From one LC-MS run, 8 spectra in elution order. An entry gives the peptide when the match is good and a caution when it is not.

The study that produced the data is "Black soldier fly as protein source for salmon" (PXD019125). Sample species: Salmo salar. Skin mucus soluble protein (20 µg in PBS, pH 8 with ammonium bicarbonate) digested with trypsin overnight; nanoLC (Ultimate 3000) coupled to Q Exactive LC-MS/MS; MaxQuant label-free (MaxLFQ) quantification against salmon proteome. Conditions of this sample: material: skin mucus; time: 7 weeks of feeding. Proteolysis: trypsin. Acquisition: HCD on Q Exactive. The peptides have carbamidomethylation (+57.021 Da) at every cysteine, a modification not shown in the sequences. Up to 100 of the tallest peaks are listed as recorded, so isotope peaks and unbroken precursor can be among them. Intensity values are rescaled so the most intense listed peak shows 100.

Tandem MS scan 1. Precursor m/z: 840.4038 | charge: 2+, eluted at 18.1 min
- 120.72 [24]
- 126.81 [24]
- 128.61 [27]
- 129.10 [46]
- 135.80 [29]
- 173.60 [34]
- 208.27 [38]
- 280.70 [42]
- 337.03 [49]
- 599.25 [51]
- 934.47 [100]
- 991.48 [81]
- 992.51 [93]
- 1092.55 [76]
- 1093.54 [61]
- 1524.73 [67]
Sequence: DKDQTTGPGQAYSVGR (0.60)
Measured neutral mass: 1678.793 Da
Peaks accounted for: 934.47 = y(9); 991.48 = y(10); 1092.55 = y(11)

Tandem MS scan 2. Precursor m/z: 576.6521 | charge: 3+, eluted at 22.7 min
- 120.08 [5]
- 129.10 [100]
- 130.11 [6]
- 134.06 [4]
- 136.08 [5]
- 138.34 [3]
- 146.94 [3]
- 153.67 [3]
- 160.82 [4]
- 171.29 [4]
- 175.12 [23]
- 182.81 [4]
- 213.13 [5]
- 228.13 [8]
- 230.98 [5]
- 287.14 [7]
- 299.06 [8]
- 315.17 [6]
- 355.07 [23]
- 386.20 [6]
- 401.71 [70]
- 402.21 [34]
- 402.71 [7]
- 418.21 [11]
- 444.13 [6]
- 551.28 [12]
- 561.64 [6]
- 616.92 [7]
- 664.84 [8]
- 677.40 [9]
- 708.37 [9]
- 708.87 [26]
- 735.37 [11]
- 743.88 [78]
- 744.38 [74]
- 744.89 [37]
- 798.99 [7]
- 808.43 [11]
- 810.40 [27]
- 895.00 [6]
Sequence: LKASQVAIDIRDNER (0.99)
Elemental formula: C72H126N24O25
Precursor error: +1.1 ppm
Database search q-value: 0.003
Measured neutral mass: 1726.934 Da
Stretches of unproven order: L1-K2, Q5-V6, A7-D9, I10-D12, N13-E14
Peaks accounted for: 175.12 = y(1); 418.21 = y(3); 401.71 = y(6)^2; 551.28 = y(9)^2; 664.84 = y(11)^2; 708.37 = y(12)^2; 743.88 = y(13)^2; 287.14 = y(2)-NH3; 735.37 = y(13)-NH3^2; 228.13 = int QV; 315.17 = int SQV; 386.20 = int ASQV; 402.21 = y(6)^2 M+1; 744.38 = y(13)^2 M+1; 744.89 = y(13)^2 M+2

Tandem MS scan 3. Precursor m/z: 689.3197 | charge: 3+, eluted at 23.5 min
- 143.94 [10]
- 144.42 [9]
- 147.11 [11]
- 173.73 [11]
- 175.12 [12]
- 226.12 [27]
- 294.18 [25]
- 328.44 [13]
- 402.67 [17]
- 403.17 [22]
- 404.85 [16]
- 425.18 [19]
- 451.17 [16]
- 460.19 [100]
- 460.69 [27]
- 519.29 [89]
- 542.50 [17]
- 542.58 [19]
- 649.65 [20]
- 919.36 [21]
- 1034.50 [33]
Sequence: [Acetyl]-ASSHHQNDLSSGFHPQFK (0.90)
Elemental formula: C90H128N28O29
Precursor error: -1.4 ppm
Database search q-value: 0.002
Measured neutral mass: 2064.937 Da
Stretches of unproven order: A1-H4, H5-N7, S10-H14, P15-Q16
Peaks accounted for: 147.11 = y(1); 294.18 = y(2); 519.29 = y(4); 1034.50 = y(9); 425.18 = b(4); 402.67 = b(7)^2; 919.36 = b(8); 460.19 = b(8)^2; 226.12 = int PQ; 460.69 = b(8)^2 M+1

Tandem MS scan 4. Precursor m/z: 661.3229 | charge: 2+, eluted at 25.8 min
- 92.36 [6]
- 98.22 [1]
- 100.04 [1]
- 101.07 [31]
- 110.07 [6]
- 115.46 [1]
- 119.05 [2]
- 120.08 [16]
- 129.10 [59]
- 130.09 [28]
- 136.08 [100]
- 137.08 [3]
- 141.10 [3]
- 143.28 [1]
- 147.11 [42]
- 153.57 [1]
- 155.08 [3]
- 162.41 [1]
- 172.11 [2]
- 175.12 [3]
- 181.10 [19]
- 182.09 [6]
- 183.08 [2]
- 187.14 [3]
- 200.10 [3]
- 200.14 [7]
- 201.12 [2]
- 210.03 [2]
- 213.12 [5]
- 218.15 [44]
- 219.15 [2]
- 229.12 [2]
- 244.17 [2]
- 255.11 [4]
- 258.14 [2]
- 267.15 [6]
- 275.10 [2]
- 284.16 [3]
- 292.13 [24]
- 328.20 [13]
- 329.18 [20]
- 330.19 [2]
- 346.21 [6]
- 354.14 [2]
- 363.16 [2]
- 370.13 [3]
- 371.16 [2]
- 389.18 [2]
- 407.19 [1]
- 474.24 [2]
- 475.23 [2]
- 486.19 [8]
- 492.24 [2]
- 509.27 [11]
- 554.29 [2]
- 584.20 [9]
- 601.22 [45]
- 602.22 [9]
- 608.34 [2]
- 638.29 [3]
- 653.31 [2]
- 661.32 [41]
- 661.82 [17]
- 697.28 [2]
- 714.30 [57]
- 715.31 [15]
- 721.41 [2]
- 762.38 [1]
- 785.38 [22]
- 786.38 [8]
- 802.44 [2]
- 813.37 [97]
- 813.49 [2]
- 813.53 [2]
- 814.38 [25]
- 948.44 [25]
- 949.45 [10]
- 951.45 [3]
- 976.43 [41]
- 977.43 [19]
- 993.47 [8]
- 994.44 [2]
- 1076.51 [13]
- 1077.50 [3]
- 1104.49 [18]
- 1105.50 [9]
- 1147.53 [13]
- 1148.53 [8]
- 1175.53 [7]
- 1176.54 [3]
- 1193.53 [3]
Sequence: [Acetyl]-GDRDDLVYQAK (0.99)
Elemental formula: C56H88N16O21
Precursor error: +0.2 ppm
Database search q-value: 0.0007
Measured neutral mass: 1320.631 Da
Stretches of unproven order: none
Peaks accounted for: 147.11 = y(1); 218.15 = y(2); 346.21 = y(3); 509.27 = y(4); 608.34 = y(5); 554.29 = y(9)^2; 100.04 = b(1); 371.16 = b(3); 486.19 = b(4); 601.22 = b(5); 714.30 = b(6); 813.37 = b(7); 407.19 = b(7)^2; 976.43 = b(8); 1104.49 = b(9); 1175.53 = b(10); 129.10 = y(1)-H2O; 130.09 = y(1)-NH3; 200.14 = y(2)-H2O; 201.12 = y(2)-NH3; 328.20 = y(3)-H2O; 329.18 = y(3)-NH3; 492.24 = y(4)-NH3; 354.14 = b(3)-NH3; 584.20 = b(5)-NH3; 697.28 = b(6)-NH3; 785.38 = a(7); 948.44 = a(8); 1076.51 = a(9); 1147.53 = a(10); 661.32 = p^2; 172.11 = int QA-CO; 200.10 = int QA; 229.12 = int DL; 292.13 = int YQ; 363.16 = int YQA; 101.07 = immonium Q; 136.08 = immonium Y; 137.08 = immonium Y M+1; 219.15 = y(2) M+1; 330.19 = y(3)-NH3 M+1; 602.22 = b(5) M+1; 661.82 = p^2 M+1; 715.31 = b(6) M+1; 786.38 = a(7) M+1; 814.38 = b(7) M+1; 949.45 = a(8) M+1; 977.43 = b(8) M+1; 1077.50 = a(9) M+1; 1105.50 = b(9) M+1; 1148.53 = a(10) M+1; 1176.54 = b(10) M+1

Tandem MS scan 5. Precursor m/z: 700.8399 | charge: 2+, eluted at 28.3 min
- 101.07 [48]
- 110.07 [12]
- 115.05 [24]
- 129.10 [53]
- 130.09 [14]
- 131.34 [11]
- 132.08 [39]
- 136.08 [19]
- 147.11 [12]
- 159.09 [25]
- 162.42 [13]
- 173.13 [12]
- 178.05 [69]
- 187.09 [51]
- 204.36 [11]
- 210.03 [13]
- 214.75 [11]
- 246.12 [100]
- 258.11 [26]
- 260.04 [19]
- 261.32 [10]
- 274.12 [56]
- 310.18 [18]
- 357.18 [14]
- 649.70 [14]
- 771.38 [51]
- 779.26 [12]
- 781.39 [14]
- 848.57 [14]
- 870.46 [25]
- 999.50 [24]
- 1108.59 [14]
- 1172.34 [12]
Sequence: SWQEVTTSTAYK (0.99)
Elemental formula: C62H93N15O22
Precursor error: +2.3 ppm
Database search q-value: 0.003
Measured neutral mass: 1399.665 Da
Stretches of unproven order: S1-W2, T6-A10
Peaks accounted for: 147.11 = y(1); 310.18 = y(2); 771.38 = y(7); 870.46 = y(8); 999.50 = y(9); 274.12 = b(2); 129.10 = y(1)-H2O; 130.09 = y(1)-NH3; 246.12 = a(2); 258.11 = int QE; 357.18 = int QEV; 101.07 = immonium Q; 136.08 = immonium Y; 159.09 = immonium W

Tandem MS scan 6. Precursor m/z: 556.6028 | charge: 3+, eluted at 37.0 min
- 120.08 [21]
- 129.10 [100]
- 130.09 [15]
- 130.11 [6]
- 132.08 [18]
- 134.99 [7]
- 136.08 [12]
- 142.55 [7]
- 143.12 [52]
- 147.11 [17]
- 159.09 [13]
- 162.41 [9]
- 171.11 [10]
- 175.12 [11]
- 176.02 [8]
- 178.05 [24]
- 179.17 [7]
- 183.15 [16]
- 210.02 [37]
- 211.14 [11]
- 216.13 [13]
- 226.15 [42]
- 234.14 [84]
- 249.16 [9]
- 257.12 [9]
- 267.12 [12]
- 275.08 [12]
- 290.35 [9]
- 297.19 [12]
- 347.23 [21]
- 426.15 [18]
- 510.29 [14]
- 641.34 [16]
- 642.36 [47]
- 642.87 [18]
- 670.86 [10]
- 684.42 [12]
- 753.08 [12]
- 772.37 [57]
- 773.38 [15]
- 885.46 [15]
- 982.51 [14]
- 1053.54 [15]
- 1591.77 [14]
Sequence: NCDPKAPLMMYISK (0.99)
Elemental formula: C72H118N18O21S3
Precursor error: -0.9 ppm
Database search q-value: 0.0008
Measured neutral mass: 1666.787 Da
Stretches of unproven order: N1-C2, D3-K5
Peaks accounted for: 147.11 = y(1); 234.14 = y(2); 347.23 = y(3); 510.29 = y(4); 641.34 = y(5); 772.37 = y(6); 885.46 = y(7); 982.51 = y(8); 1053.54 = y(9); 275.08 = b(2); 129.10 = y(1)-H2O; 130.09 = y(1)-NH3; 216.13 = y(2)-H2O; 297.19 = int PKA; 426.15 = int MMY; 136.08 = immonium Y; 130.11 = y(1)-H2O M+1; 773.38 = y(6) M+1

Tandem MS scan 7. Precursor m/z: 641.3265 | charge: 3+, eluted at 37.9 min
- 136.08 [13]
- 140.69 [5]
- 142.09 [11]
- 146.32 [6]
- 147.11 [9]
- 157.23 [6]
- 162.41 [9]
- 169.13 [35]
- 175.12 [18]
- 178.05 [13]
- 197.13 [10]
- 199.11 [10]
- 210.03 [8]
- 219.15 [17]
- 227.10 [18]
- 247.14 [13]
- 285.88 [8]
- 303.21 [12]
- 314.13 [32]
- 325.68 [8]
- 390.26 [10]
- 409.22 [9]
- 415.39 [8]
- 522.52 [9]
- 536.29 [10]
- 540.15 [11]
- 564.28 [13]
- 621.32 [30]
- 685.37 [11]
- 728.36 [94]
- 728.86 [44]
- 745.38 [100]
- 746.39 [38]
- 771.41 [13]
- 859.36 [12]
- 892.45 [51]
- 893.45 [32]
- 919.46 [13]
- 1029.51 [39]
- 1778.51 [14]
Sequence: [Acetyl]-VEPVPESIHFPSEEKR (0.90)
Elemental formula: C86H132N22O28
Precursor error: -0.2 ppm
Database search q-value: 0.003
Measured neutral mass: 1920.958 Da
Stretches of unproven order: E2-V4, P5-I8, P11-E14
Peaks accounted for: 175.12 = y(1); 303.21 = y(2); 745.38 = y(6); 892.45 = y(7); 1029.51 = y(8); 728.36 = y(12)^2; 142.09 = b(1); 169.13 = int PV-CO; 197.13 = int PV; 199.11 = int EP-CO; 227.10 = int EP; 314.13 = int PES; 564.28 = int PESIH; 728.86 = y(12)^2 M+1; 746.39 = y(6) M+1; 893.45 = y(7) M+1

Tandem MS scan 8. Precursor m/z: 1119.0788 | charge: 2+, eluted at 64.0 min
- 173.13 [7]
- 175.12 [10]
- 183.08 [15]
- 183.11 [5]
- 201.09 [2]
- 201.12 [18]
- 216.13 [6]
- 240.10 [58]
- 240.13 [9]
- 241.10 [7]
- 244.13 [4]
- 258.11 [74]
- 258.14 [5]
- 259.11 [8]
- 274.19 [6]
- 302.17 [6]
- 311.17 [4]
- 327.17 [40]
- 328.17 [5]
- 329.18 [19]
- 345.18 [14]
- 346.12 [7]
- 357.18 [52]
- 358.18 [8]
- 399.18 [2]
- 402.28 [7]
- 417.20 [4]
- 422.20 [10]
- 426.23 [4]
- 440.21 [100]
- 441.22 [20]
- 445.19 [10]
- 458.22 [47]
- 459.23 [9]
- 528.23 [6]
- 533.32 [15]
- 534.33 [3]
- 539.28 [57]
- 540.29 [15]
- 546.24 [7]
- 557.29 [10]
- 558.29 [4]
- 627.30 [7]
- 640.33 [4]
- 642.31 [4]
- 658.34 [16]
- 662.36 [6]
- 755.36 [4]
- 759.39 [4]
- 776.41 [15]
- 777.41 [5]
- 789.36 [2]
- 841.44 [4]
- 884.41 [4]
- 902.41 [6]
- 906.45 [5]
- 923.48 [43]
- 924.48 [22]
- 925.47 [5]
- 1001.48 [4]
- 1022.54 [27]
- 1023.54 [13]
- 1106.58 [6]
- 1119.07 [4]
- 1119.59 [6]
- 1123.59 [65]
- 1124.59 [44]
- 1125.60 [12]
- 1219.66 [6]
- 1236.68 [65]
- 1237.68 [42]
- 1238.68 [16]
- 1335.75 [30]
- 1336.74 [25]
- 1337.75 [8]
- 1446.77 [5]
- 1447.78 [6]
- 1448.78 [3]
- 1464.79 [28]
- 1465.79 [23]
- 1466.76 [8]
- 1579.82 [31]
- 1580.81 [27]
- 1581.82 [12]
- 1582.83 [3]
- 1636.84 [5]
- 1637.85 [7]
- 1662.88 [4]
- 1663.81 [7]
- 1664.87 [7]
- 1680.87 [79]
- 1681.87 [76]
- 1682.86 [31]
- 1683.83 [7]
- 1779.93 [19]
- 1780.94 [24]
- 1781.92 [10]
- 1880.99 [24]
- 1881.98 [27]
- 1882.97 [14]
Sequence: [Acetyl]-ASGVTVTDEVITVFNEMKVR (0.99)
Elemental formula: C97H161N25O33S
Precursor error: +0.9 ppm
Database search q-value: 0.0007
Measured neutral mass: 2236.143 Da
Stretches of unproven order: A1-S2
Peaks accounted for: 175.12 = y(1); 274.19 = y(2); 402.28 = y(3); 533.32 = y(4); 662.36 = y(5); 776.41 = y(6); 923.48 = y(7); 1022.54 = y(8); 1123.59 = y(9); 1236.68 = y(10); 1335.75 = y(11); 1464.79 = y(12); 1579.82 = y(13); 1680.87 = y(14); 1779.93 = y(15); 1880.99 = y(16); 201.09 = b(2); 258.11 = b(3); 357.18 = b(4); 458.22 = b(5); 557.29 = b(6); 658.34 = b(7); 902.41 = b(9); 1001.48 = b(10); 759.39 = y(6)-NH3; 906.45 = y(7)-NH3; 1219.66 = y(10)-NH3; 1446.77 = y(12)-H2O; 183.08 = b(2)-H2O; 240.10 = b(3)-H2O; 440.21 = b(5)-H2O; 539.28 = b(6)-H2O; 640.33 = b(7)-H2O; 755.36 = b(8)-H2O; 884.41 = b(9)-H2O; 329.18 = a(4); 1119.07 = p^2; 173.13 = int VT-CO; 183.11 = int VT-H2O; 201.12 = int VT; 240.13 = int GVT-H2O; 244.13 = int SGV; 258.14 = int GVT; 302.17 = int TVT; 345.18 = int SGVT; 346.12 = int TDE; 417.20 = int TVTD; 445.19 = int VTDE; 241.10 = b(3)-H2O M+1; 259.11 = b(3) M+1; 358.18 = b(4) M+1; 441.22 = b(5)-H2O M+1; 459.23 = b(5) M+1; 534.33 = y(4) M+1; 540.29 = b(6)-H2O M+1; 558.29 = b(6) M+1; 777.41 = y(6) M+1; 924.48 = y(7) M+1; 1023.54 = y(8) M+1; 1119.59 = p^2 M+1; 1124.59 = y(9) M+1; 1125.60 = y(9) M+2; 1237.68 = y(10) M+1; 1238.68 = y(10) M+2; 1447.78 = y(12)-H2O M+1; 1448.78 = y(12)-H2O M+2; 1465.79 = y(12) M+1; 1580.81 = y(13) M+1; 1581.82 = y(13) M+2; 1582.83 = y(13) M+3; 1681.87 = y(14) M+1; 1682.86 = y(14) M+2; 1780.94 = y(15) M+1; 1881.98 = y(16) M+1; 1882.97 = y(16) M+2